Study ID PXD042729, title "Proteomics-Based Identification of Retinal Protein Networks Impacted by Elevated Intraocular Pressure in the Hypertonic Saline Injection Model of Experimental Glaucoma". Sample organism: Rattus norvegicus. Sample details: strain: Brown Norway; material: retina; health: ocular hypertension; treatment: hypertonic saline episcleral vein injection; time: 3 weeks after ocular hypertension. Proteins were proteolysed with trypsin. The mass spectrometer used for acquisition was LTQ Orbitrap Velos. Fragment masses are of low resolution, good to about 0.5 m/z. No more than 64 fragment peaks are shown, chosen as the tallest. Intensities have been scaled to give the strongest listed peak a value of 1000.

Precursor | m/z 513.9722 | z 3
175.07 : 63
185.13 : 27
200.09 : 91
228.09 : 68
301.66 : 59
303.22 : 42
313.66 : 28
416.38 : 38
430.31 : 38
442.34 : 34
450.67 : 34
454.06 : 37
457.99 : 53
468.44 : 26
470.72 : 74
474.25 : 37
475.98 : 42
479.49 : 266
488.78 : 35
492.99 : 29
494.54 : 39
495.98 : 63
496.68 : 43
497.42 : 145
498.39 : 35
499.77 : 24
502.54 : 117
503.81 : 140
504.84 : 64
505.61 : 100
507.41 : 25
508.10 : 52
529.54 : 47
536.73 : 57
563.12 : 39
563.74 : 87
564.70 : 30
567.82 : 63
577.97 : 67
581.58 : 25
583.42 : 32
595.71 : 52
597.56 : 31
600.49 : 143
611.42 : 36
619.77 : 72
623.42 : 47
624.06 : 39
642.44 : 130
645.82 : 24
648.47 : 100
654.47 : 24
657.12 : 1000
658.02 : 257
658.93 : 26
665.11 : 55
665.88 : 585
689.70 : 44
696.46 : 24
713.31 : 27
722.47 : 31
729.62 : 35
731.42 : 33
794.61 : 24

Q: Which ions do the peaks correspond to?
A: 175.07 (y1), 200.09 (a2), 228.09 (b2), 303.22 (y2), 416.38 (y3), 479.49 (b4-H2O), 497.42 (b4), 498.39 (b4 13C), 600.49 (y5 or y10++), 657.12 (y11++), 729.62 (y6)

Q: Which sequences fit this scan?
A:
#1 NILREGQEAILKR - 99%